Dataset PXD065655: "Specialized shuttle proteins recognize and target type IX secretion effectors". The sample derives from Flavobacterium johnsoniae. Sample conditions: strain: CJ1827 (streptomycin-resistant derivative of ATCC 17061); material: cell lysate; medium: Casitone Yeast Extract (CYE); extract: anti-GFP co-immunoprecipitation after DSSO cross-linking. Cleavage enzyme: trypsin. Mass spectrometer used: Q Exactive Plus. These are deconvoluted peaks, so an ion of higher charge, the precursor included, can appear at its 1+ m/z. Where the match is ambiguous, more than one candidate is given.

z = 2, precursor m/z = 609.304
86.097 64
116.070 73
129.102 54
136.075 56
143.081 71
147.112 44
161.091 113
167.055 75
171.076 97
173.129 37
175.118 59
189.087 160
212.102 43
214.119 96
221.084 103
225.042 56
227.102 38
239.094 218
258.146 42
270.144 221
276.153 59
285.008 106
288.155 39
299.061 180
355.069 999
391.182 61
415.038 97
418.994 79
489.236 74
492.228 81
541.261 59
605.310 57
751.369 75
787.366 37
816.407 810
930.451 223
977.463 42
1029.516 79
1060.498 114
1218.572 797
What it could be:
* STVNPNLTN[Deamidated]EK - firm, 99%
Modifications: deamidation on N9 | Cleavages seen: 8 of 10 | Precursor neutral mass: 1216.593 Da
Assigned peaks: 86.097 immonium L/I | 129.102 y1-18 | 147.112 y1 | 161.091 a2 | 171.076 b2-18 | 189.087 b2 | 258.146 y2-18 | 270.144 b3-18 | 276.153 y2 | 288.155 b3 | 391.182 y3 | 492.228 y4 | 541.261 internal PNLTN[Deamidated] | 605.310 y5 | 816.407 y7 | 930.451 y8 | 1029.516 y9